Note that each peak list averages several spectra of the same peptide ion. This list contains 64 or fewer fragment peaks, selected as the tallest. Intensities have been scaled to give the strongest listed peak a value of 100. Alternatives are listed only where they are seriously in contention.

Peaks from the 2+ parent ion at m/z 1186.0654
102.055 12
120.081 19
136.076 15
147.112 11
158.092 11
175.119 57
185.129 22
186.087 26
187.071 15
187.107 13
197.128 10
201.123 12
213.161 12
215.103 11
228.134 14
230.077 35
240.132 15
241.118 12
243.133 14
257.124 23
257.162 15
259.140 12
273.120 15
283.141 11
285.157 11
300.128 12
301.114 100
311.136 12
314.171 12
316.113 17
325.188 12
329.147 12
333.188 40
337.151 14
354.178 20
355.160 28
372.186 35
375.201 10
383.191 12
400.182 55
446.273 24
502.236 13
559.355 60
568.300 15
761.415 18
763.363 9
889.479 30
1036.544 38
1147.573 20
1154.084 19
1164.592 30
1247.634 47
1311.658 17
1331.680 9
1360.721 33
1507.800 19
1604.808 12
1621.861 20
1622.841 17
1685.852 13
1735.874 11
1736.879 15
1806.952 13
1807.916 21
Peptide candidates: {"VDGGAVAN[Deamidated]N[Deamidated]FLM[Oxidation]QFQSDILGTR": 0.99}
Intensity explained: 59%; Source protein: Glycerol kinase (glpK, P0A6F3); Residues: 409-430; Organism: Escherichia coli; Order not fixed by the main ion series: V1-D2, V6-M12, S16-D17, G20-T21
Interpreted peaks:
ion	m/z
int(DGGA)	301.114
y5	559.355
y1	175.119
b5	400.182
y11-CH4SO	1247.634
y3	333.188
y9	1036.544
int(DGG)	230.077
a5	372.186
y12-CH4SO	1360.721
y10	1164.592
y8	889.479
int(GGA)	186.087
y4	446.273
y10-NH3	1147.573
y13-CH4SO	1507.800
imm F	120.081
y7	761.415
int(GAV)	228.134
a2	187.107
b4-H2O	311.136
y2-NH3	259.140
b4	329.147
b2	215.103
y1-NH3	158.092
int(GGAV)	285.157

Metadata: Sample species: Escherichia coli. Note that fragmentation was by HCD.